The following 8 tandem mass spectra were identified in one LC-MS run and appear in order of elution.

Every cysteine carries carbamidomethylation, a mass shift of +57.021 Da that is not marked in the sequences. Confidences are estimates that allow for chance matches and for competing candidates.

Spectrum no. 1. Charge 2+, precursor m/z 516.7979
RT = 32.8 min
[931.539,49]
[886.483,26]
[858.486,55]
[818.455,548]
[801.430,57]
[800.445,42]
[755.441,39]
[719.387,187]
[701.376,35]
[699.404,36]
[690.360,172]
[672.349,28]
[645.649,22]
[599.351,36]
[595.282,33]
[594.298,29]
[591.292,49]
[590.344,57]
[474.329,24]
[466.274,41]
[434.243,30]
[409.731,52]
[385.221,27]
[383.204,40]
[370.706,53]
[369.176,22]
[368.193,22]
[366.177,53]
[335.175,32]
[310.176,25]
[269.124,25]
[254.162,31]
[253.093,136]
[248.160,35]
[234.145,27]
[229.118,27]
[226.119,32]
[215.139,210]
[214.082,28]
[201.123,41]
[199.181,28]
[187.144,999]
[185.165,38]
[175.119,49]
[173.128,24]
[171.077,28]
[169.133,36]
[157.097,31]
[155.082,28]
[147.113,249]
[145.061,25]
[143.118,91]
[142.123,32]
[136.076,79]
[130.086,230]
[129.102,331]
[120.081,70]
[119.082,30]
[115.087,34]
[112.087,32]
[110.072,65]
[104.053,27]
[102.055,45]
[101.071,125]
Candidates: {"TLVERVGMK": "99%"}
Calculated monoisotopic mass: 1031.5798 Da | Bond coverage: 8 of 8
Peak identities:
[931.539,49] y8
[886.483,26] b8
[858.486,55] a8
[818.455,548] y7
[801.430,57] y7-NH3
[800.445,42] y7-H2O
[755.441,39] b7
[719.387,187] y6
[701.376,35] y6-H2O
[699.404,36] ?
[690.360,172] ?
[672.349,28] ?
[645.649,22] ?
[599.351,36] b5
[595.282,33] ?
[594.298,29] ?
[591.292,49] ?
[590.344,57] y5
[474.329,24] ?
[466.274,41] y8++
[434.243,30] y4
[409.731,52] y7++
[385.221,27] internal VER
[383.204,40] ?
[370.706,53] ?
[369.176,22] ?
[368.193,22] ?
[366.177,53] ?
[335.175,32] y3
[310.176,25] ?
[269.124,25] ?
[254.162,31] ?
[253.093,136] ?
[248.160,35] ?
[234.145,27] ?
[229.118,27] internal VE
[226.119,32] ?
[215.139,210] b2
[214.082,28] ?
[201.123,41] internal VE-CO
[199.181,28] ?
[187.144,999] a2
[185.165,38] ?
[175.119,49] ?
[173.128,24] ?
[171.077,28] ?
[169.133,36] ?
[157.097,31] internal VG
[155.082,28] ?
[147.113,249] y1
[145.061,25] ?
[143.118,91] ?
[142.123,32] ?
[136.076,79] ?
[130.086,230] y1-NH3
[129.102,331] y1-H2O
[120.081,70] ?
[119.082,30] ?
[115.087,34] ?
[112.087,32] Imm-R-NH3
[110.072,65] ?
[104.053,27] Imm-M
[102.055,45] Imm-E
[101.071,125] ?

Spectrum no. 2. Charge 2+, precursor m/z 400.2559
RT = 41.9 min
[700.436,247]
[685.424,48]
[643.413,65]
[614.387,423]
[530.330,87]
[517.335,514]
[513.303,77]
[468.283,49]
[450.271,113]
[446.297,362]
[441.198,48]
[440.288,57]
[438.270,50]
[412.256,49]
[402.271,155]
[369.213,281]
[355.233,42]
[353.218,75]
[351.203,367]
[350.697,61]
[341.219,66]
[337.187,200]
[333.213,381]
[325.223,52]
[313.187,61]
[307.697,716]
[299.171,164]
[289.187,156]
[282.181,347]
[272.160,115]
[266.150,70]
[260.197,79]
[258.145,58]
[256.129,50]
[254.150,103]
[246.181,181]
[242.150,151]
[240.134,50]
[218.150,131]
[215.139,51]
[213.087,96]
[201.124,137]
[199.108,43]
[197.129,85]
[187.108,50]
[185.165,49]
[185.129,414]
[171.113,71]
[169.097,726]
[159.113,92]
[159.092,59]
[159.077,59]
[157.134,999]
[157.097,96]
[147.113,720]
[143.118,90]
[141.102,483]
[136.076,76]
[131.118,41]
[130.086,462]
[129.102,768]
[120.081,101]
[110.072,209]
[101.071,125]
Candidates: {"VGLQLAAK": "99%"}
Calculated monoisotopic mass: 798.4963 Da | Bond coverage: 7 of 7
Peak identities:
[700.436,247] y7
[685.424,48] ?
[643.413,65] y6
[614.387,423] ?
[530.330,87] y5
[517.335,514] ?
[513.303,77] y5-NH3
[468.283,49] ?
[450.271,113] ?
[446.297,362] ?
[441.198,48] ?
[440.288,57] ?
[438.270,50] ?
[412.256,49] internal GLQL
[402.271,155] y4
[369.213,281] ?
[355.233,42] internal LQL
[353.218,75] ?
[351.203,367] ?
[350.697,61] ?
[341.219,66] ?
[337.187,200] ?
[333.213,381] ?
[325.223,52] ?
[313.187,61] internal QLA
[307.697,716] ?
[299.171,164] internal GLQ
[289.187,156] y3
[282.181,347] ?
[272.160,115] y3-NH3
[266.150,70] ?
[260.197,79] ?
[258.145,58] ?
[256.129,50] ?
[254.150,103] ?
[246.181,181] ?
[242.150,151] ?
[240.134,50] ?
[218.150,131] y2
[215.139,51] ?
[213.087,96] ?
[201.124,137] y2-NH3
[199.108,43] ?
[197.129,85] ?
[187.108,50] ?
[185.165,49] ?
[185.129,414] ?
[171.113,71] ?
[169.097,726] ?
[159.113,92] ?
[159.092,59] ?
[159.077,59] ?
[157.134,999] ?
[157.097,96] b2
[147.113,720] y1
[143.118,90] ?
[141.102,483] ?
[136.076,76] ?
[131.118,41] ?
[130.086,462] y1-NH3
[129.102,768] a2
[120.081,101] ?
[110.072,209] ?
[101.071,125] Imm-Q
Probable co-eluting peptide: LAPALSVK/2 at m/z 399.76, with b2 at 185.129 | y2 at 246.181 | b3 at 282.181 | y3 at 333.213 | b4 at 353.218 | y4 at 446.297 | y5 at 517.335 | y6 at 614.387 | y7 at 685.424

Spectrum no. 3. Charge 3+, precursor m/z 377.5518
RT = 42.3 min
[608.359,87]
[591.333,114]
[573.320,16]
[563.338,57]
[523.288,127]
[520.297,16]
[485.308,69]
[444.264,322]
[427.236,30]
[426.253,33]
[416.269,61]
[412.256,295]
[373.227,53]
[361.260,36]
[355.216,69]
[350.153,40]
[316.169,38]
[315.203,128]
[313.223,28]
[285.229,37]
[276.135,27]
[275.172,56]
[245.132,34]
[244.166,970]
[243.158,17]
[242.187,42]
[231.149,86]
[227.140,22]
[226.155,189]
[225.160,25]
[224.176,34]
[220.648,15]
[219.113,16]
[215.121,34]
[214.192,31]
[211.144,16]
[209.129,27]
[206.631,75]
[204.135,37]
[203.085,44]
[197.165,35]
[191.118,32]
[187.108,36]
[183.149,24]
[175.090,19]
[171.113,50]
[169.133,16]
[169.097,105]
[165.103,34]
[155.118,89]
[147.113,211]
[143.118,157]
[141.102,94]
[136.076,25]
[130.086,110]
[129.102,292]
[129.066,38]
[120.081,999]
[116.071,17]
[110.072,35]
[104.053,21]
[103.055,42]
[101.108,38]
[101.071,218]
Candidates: {"KLMAFQPAPK": "99%"}
Calculated monoisotopic mass: 1129.6318 Da | Bond coverage: 8 of 9
Peak identities:
[608.359,87] ?
[591.333,114] b5
[573.320,16] b5-H2O
[563.338,57] a5
[523.288,127] y5-NH3
[520.297,16] ?
[485.308,69] ?
[444.264,322] b4
[427.236,30] b4-NH3
[426.253,33] b4-H2O
[416.269,61] a4
[412.256,295] y4
[373.227,53] b3
[361.260,36] ?
[355.216,69] b3-H2O
[350.153,40] internal MAF
[316.169,38] internal LMA
[315.203,128] y3
[313.223,28] ?
[285.229,37] ?
[276.135,27] internal FQ
[275.172,56] ?
[245.132,34] internal LM
[244.166,970] y2
[243.158,17] ?
[242.187,42] b2
[231.149,86] ?
[227.140,22] y2-NH3
[226.155,189] y2-H2O
[225.160,25] b2-NH3
[224.176,34] b2-H2O
[220.648,15] ?
[219.113,16] internal AF
[215.121,34] ?
[214.192,31] a2
[211.144,16] ?
[209.129,27] ?
[206.631,75] y4++
[204.135,37] ?
[203.085,44] internal MA
[197.165,35] ?
[191.118,32] internal AF-CO
[187.108,36] ?
[183.149,24] ?
[175.090,19] internal MA-CO
[171.113,50] ?
[169.133,16] ?
[169.097,105] internal PA
[165.103,34] ?
[155.118,89] ?
[147.113,211] y1
[143.118,157] ?
[141.102,94] internal PA-CO
[136.076,25] ?
[130.086,110] y1-NH3
[129.102,292] y1-H2O
[129.066,38] ?
[120.081,999] Imm-F
[116.071,17] ?
[110.072,35] ?
[104.053,21] Imm-M
[103.055,42] ?
[101.108,38] a1
[101.071,218] Imm-Q

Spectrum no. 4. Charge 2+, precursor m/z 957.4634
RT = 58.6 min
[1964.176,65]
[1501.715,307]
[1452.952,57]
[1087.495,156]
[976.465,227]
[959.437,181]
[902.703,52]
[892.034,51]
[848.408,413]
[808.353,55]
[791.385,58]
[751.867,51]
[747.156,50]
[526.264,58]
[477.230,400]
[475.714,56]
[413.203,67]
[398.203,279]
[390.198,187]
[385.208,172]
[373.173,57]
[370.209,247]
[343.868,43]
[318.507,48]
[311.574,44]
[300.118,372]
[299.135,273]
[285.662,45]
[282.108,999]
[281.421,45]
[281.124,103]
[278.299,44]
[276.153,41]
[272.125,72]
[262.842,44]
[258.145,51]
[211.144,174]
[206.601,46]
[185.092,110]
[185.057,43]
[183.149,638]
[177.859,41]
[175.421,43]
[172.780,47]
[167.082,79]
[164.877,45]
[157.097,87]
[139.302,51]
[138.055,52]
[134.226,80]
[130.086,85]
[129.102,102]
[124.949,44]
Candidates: {"DSPLPSNVQQGSNISNEK": "90%"}
Calculated monoisotopic mass: 1912.9126 Da | Bond coverage: 8 of 17
Peak identities:
[1964.176,65] ?
[1501.715,307] y14
[1452.952,57] ?
[1087.495,156] y10-NH3
[976.465,227] y9
[959.437,181] y9-NH3
[902.703,52] ?
[892.034,51] ?
[848.408,413] y8
[808.353,55] ?
[791.385,58] y7
[751.867,51] ?
[747.156,50] ?
[526.264,58] internal PSNVQ
[477.230,400] y4
[475.714,56] ?
[413.203,67] b4
[398.203,279] internal PSNV
[390.198,187] y3
[385.208,172] a4
[373.173,57] y3-NH3
[370.209,247] ?
[343.868,43] ?
[318.507,48] ?
[311.574,44] ?
[300.118,372] b3
[299.135,273] internal PSN
[285.662,45] ?
[282.108,999] b3-H2O
[281.421,45] ?
[281.124,103] internal PSN-H2O
[278.299,44] ?
[276.153,41] y2
[272.125,72] a3
[262.842,44] ?
[258.145,51] y2-H2O
[211.144,174] internal PL
[206.601,46] ?
[185.092,110] internal SP
[185.057,43] b2-H2O
[183.149,638] internal PL-CO
[177.859,41] ?
[175.421,43] ?
[172.780,47] ?
[167.082,79] internal SP-H2O
[164.877,45] ?
[157.097,87] internal SP-CO
[139.302,51] ?
[138.055,52] ?
[134.226,80] ?
[130.086,85] y1-NH3
[129.102,102] y1-H2O
[124.949,44] ?

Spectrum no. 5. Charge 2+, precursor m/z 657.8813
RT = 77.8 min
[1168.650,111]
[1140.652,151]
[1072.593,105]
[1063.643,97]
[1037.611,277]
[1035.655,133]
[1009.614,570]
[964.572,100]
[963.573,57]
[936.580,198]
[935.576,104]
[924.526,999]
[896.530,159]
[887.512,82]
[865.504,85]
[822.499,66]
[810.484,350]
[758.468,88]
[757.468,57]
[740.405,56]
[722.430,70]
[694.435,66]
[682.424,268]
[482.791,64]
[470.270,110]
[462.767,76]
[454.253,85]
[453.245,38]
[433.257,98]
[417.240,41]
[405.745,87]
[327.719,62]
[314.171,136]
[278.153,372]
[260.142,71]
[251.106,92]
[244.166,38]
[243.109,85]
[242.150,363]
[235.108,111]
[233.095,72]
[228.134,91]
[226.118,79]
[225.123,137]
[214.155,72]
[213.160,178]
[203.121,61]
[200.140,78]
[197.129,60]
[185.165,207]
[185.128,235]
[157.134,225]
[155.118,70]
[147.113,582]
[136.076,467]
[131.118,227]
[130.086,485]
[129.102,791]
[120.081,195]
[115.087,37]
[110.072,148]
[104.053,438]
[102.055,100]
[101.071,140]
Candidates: {"LAERLVQNIMK": "99%"}
Calculated monoisotopic mass: 1313.7489 Da | Bond coverage: 8 of 10
Peak identities:
[1168.650,111] b10
[1140.652,151] a10
[1072.593,105] ?
[1063.643,97] ?
[1037.611,277] b9
[1035.655,133] ?
[1009.614,570] a9
[964.572,100] ?
[963.573,57] ?
[936.580,198] ?
[935.576,104] ?
[924.526,999] b8
[896.530,159] a8
[887.512,82] ?
[865.504,85] ?
[822.499,66] ?
[810.484,350] b7
[758.468,88] ?
[757.468,57] ?
[740.405,56] ?
[722.430,70] ?
[694.435,66] ?
[682.424,268] b6
[482.791,64] ?
[470.270,110] b4
[462.767,76] b8++
[454.253,85] b8-NH3++
[453.245,38] b4-NH3
[433.257,98] ?
[417.240,41] ?
[405.745,87] b7++
[327.719,62] ?
[314.171,136] b3
[278.153,372] y2
[260.142,71] y2-H2O
[251.106,92] ?
[244.166,38] ?
[243.109,85] internal QN
[242.150,363] ?
[235.108,111] ?
[233.095,72] ?
[228.134,91] internal VQ
[226.118,79] ?
[225.123,137] ?
[214.155,72] ?
[213.160,178] internal LV
[203.121,61] ?
[200.140,78] internal VQ-CO
[197.129,60] ?
[185.165,207] internal LV-CO
[185.128,235] b2
[157.134,225] a2
[155.118,70] ?
[147.113,582] y1
[136.076,467] ?
[131.118,227] ?
[130.086,485] y1-NH3
[129.102,791] y1-H2O
[120.081,195] ?
[115.087,37] ?
[110.072,148] ?
[104.053,438] Imm-M
[102.055,100] Imm-E
[101.071,140] Imm-Q

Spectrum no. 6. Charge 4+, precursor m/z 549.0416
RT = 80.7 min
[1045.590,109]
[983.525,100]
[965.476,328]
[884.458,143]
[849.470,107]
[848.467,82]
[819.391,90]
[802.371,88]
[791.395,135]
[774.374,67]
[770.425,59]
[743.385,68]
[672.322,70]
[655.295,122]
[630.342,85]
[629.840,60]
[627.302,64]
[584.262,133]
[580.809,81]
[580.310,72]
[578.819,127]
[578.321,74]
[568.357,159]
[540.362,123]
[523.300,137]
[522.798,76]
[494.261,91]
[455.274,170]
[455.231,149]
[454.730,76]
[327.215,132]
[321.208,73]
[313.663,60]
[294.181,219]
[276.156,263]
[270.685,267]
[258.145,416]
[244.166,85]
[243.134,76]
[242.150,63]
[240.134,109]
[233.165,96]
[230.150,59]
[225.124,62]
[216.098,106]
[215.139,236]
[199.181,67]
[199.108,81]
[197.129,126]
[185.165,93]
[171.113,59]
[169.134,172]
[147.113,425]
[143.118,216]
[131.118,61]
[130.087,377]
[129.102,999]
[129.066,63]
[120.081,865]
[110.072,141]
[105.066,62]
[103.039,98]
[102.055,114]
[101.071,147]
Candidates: {"GIRQLTSQDTKPTCLAEFK": "90%"}
Calculated monoisotopic mass: 2192.1260 Da | Bond coverage: 8 of 18
Peak identities:
[1045.590,109] ?
[983.525,100] ?
[965.476,328] y8
[884.458,143] ?
[849.470,107] ?
[848.467,82] ?
[819.391,90] ?
[802.371,88] ?
[791.395,135] ?
[774.374,67] ?
[770.425,59] ?
[743.385,68] ?
[672.322,70] ?
[655.295,122] ?
[630.342,85] ?
[629.840,60] ?
[627.302,64] ?
[584.262,133] ?
[580.809,81] ?
[580.310,72] ?
[578.819,127] ?
[578.321,74] ?
[568.357,159] b5
[540.362,123] a5
[523.300,137] ?
[522.798,76] ?
[494.261,91] y4
[455.274,170] b4
[455.231,149] ?
[454.730,76] ?
[327.215,132] b3
[321.208,73] ?
[313.663,60] ?
[294.181,219] y2
[276.156,263] ?
[270.685,267] ?
[258.145,416] ?
[244.166,85] ?
[243.134,76] ?
[242.150,63] ?
[240.134,109] ?
[233.165,96] ?
[230.150,59] ?
[225.124,62] ?
[216.098,106] ?
[215.139,236] ?
[199.181,67] ?
[199.108,81] ?
[197.129,126] ?
[185.165,93] ?
[171.113,59] b2
[169.134,172] ?
[147.113,425] y1
[143.118,216] a2
[131.118,61] ?
[130.087,377] y1-NH3
[129.102,999] y1-H2O
[129.066,63] ?
[120.081,865] Imm-F
[110.072,141] ?
[105.066,62] ?
[103.039,98] ?
[102.055,114] Imm-E
[101.071,147] Imm-Q

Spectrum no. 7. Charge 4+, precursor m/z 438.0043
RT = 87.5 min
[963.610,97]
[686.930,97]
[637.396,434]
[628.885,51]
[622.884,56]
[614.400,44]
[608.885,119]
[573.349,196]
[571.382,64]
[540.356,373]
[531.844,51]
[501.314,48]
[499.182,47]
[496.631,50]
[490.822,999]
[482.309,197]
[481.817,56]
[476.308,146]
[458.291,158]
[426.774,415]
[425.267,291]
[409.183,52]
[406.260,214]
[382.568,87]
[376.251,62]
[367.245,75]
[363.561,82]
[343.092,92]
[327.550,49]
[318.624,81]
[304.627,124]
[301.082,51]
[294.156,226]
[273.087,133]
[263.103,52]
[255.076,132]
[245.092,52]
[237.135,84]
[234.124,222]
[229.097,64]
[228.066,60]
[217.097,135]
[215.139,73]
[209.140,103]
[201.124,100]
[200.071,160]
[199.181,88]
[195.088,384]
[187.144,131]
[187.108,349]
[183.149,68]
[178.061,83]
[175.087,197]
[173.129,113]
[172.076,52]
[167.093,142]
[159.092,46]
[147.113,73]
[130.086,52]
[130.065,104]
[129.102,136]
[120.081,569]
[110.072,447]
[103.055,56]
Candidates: {"NFDVGHVPIRLPRTK": "99%"}
Calculated monoisotopic mass: 1747.9846 Da | Bond coverage: 9 of 14
Peak identities:
[963.610,97] y8-NH3
[686.930,97] y12++
[637.396,434] y11++
[628.885,51] y11-NH3++
[622.884,56] ?
[614.400,44] y5
[608.885,119] y10++
[573.349,196] ?
[571.382,64] ?
[540.356,373] y9++
[531.844,51] y9-NH3++
[501.314,48] y4
[499.182,47] ?
[496.631,50] y13+++
[490.822,999] y8++
[482.309,197] y8-NH3++
[481.817,56] y8-H2O++
[476.308,146] ?
[458.291,158] y12+++
[426.774,415] ?
[425.267,291] y11+++
[409.183,52] internal DVGH
[406.260,214] y10+++
[382.568,87] ?
[376.251,62] ?
[367.245,75] internal PIR
[363.561,82] ?
[343.092,92] ?
[327.550,49] y8+++
[318.624,81] ?
[304.627,124] ?
[301.082,51] ?
[294.156,226] internal VGH
[273.087,133] ?
[263.103,52] internal FD
[255.076,132] ?
[245.092,52] b2-NH3
[237.135,84] internal HV
[234.124,222] a2
[229.097,64] ?
[228.066,60] ?
[217.097,135] ?
[215.139,73] ?
[209.140,103] internal HV-CO
[201.124,100] ?
[200.071,160] ?
[199.181,88] ?
[195.088,384] internal GH
[187.144,131] ?
[187.108,349] ?
[183.149,68] ?
[178.061,83] ?
[175.087,197] ?
[173.129,113] ?
[172.076,52] ?
[167.093,142] internal GH-CO
[159.092,46] ?
[147.113,73] y1
[130.086,52] y1-NH3
[130.065,104] ?
[129.102,136] y1-H2O
[120.081,569] Imm-F
[110.072,447] Imm-H
[103.055,56] ?

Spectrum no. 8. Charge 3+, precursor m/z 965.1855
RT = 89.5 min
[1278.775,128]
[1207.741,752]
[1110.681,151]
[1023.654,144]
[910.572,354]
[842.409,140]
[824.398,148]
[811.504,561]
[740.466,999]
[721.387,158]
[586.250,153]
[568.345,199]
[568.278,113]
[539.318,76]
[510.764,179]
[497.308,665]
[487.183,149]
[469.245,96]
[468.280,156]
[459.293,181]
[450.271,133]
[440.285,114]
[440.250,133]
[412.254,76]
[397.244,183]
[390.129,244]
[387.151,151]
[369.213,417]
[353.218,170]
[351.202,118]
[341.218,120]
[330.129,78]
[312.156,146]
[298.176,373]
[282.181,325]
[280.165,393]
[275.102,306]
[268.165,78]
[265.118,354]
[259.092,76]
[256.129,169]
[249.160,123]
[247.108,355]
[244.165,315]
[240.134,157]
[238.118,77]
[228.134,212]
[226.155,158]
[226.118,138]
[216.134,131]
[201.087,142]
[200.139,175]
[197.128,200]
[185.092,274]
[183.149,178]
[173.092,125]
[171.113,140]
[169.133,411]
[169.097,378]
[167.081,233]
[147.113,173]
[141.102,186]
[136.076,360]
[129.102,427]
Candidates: {"EYDPVAARQGQETAVAPSLVAPALSKPK": "90%"}
Calculated monoisotopic mass: 2892.5345 Da | Bond coverage: 10 of 27
Peak identities:
[1278.775,128] y13
[1207.741,752] y12
[1110.681,151] y11
[1023.654,144] y10
[910.572,354] y9
[842.409,140] ?
[824.398,148] ?
[811.504,561] y8
[740.466,999] y7
[721.387,158] ?
[586.250,153] b5-H2O
[568.345,199] ?
[568.278,113] ?
[539.318,76] ?
[510.764,179] ?
[497.308,665] internal PALSK
[487.183,149] b4-H2O
[469.245,96] ?
[468.280,156] internal PSLVA
[459.293,181] y4
[450.271,133] ?
[440.285,114] ?
[440.250,133] ?
[412.254,76] ?
[397.244,183] internal PSLV
[390.129,244] b3-H2O
[387.151,151] ?
[369.213,417] internal APSL
[353.218,170] internal APAL
[351.202,118] ?
[341.218,120] ?
[330.129,78] ?
[312.156,146] internal DPV
[298.176,373] internal PSL
[282.181,325] internal PAL
[280.165,393] internal PSL-H2O
[275.102,306] b2-H2O
[268.165,78] internal PVA
[265.118,354] a2
[259.092,76] ?
[256.129,169] internal APS
[249.160,123] ?
[247.108,355] ?
[244.165,315] y2
[240.134,157] internal APA
[238.118,77] internal APS-H2O
[228.134,212] ?
[226.155,158] y2-H2O
[226.118,138] ?
[216.134,131] ?
[201.087,142] ?
[200.139,175] ?
[197.128,200] ?
[185.092,274] ?
[183.149,178] ?
[173.092,125] ?
[171.113,140] ?
[169.133,411] ?
[169.097,378] ?
[167.081,233] ?
[147.113,173] y1
[141.102,186] ?
[136.076,360] Imm-Y
[129.102,427] y1-H2O

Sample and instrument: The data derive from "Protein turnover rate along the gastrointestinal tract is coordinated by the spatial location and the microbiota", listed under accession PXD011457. The biological material was derived from Mus musculus. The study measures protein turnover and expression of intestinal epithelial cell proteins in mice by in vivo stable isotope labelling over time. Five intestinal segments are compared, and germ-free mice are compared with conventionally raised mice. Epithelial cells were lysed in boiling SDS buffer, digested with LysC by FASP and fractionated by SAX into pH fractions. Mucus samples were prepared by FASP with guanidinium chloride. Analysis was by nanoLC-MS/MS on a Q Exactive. Conditions of this sample: fraction: SAX fraction pH 11. The fragmentation method was HCD.